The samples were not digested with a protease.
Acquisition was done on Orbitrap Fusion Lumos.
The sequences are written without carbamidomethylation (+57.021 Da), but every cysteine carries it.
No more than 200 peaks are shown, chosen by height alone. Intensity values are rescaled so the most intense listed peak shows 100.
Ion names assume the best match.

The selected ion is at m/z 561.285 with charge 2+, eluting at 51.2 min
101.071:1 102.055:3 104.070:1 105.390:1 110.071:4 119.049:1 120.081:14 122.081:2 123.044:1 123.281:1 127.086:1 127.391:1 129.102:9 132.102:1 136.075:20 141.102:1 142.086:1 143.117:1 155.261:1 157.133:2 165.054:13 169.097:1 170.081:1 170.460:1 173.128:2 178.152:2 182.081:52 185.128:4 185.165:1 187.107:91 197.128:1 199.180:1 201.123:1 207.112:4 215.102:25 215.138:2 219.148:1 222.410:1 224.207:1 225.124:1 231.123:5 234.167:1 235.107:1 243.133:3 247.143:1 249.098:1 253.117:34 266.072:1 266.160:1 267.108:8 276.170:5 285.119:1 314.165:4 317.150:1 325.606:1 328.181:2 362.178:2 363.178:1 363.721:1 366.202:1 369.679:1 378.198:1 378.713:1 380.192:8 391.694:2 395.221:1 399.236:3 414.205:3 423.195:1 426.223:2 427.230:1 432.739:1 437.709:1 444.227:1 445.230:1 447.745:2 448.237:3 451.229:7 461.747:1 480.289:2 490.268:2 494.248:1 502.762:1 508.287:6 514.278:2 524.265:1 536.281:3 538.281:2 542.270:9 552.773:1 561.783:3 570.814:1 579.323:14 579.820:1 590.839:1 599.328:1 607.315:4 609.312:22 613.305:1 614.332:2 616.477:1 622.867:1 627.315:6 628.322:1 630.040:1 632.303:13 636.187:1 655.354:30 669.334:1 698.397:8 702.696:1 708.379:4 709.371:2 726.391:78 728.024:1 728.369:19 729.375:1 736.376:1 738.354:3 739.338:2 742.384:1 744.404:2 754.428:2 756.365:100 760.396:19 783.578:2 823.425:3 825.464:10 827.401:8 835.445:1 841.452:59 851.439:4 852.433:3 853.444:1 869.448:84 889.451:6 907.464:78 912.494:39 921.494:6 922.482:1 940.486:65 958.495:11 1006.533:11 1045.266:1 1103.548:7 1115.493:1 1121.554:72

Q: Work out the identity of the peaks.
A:
182.081  y1
253.117  y2
366.202  y3
632.303  y5
760.396  y6
907.464  y7
1006.533  y8
215.102  b2
490.268  b4
314.165  b5++
756.365  b6
869.448  b7
940.486  b8
235.107  y2-H2O
742.384  y6-H2O
889.451  y7-H2O
609.312  b5-H2O
738.354  b6-H2O
739.338  b6-NH3
369.679  b6-H2O++
851.439  b7-H2O
426.223  b7-H2O++
922.482  b8-H2O
187.107  a2
728.369  a6
841.452  a7
912.494  a8
552.773  precursor-NH3++
1121.554  precursor
157.133  internal-LA-CO
185.128  internal-LA
215.138  internal-EL-CO
219.148  internal-VF-CO
225.124  internal-EL-H2O
243.133  internal-EL
247.143  internal-VF
249.098  internal-HE-H2O
266.160  internal-KH
267.108  internal-HE
276.170  internal-FK
362.178  internal-HEL-H2O
380.192  internal-HEL
451.229  internal-HELA
508.287  internal-KHEL
542.270  internal-FKHE
102.055  imm E
110.071  imm H
120.081  imm F
136.075  imm Y
363.178  internal-HEL-H2O iso1
729.375  a6 iso1

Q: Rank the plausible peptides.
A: DVFKHELAY
Estimated confidence: 99%

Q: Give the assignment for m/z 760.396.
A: The ion y6 gives the peak at m/z 760.396; it corresponds to the last 6 residues (KHELAY), charge 1+.